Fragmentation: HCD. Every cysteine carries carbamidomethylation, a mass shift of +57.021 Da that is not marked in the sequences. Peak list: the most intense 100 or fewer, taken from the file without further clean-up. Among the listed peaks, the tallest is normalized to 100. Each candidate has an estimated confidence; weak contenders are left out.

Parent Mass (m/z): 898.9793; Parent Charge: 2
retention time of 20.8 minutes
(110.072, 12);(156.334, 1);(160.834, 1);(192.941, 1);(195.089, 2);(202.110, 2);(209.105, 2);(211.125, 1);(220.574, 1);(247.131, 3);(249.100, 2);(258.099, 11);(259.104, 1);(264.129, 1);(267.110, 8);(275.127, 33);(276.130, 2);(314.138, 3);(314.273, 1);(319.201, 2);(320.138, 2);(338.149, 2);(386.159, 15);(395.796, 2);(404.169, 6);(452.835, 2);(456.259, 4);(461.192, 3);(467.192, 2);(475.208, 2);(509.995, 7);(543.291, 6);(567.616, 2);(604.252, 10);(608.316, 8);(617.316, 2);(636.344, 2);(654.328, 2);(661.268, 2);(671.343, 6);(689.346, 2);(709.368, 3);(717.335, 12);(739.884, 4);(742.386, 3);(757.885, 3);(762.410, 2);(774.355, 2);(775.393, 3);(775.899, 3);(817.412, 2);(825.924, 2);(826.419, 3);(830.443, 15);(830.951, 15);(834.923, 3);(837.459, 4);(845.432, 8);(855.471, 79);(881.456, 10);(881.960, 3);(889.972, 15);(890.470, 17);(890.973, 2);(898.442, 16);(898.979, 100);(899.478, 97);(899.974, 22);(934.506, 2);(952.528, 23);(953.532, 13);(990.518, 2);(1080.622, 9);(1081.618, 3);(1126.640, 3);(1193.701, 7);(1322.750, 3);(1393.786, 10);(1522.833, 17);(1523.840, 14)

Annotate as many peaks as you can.
y3 = 319.201, y4 = 456.259, y5 = 543.291, y6 = 671.343, y7 = 742.386, y8 = 855.471, y9 = 952.528, y10 = 1080.622, y11 = 1193.701, y12 = 1322.750, y13 = 1393.786, y14 = 1522.833, y15++ = 830.443, b2 = 275.127, b3 = 404.169, b4 = 475.208, b5 = 604.252, b6 = 717.335, b7 = 845.432, b13++ = 739.884, b14++ = 775.393, b15++ = 825.924, y6-NH3 = 654.328, y8-H2O = 837.459, y9-H2O = 934.506, b3-H2O = 386.159, b15-NH3++ = 817.412, a2 = 247.131, precursor-H2O++ = 889.972, precursor++ = 898.979, HA internal = 209.105, HE-H2O internal = 249.100, HE internal = 267.110, HEA-H2O internal = 320.138, HEA internal = 338.149, HEAE internal = 467.192, imm. H = 110.072, b2 M+1 = 276.130, b14++ M+1 = 775.899, b15++ M+1 = 826.419, y15++ M+1 = 830.951, precursor-H2O++ M+1 = 890.470, precursor-H2O++ M+2 = 890.973, precursor++ M+1 = 899.478, precursor++ M+2 = 899.974, y9 M+1 = 953.532, y10 M+1 = 1081.618, y14 M+1 = 1523.840

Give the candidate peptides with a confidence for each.
#1 HHEAEIKPLAQSHATK 99%

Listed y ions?
y3, y4, y5, y6, y7, y8, y9, y10, y11, y12, y13, y14 and y15.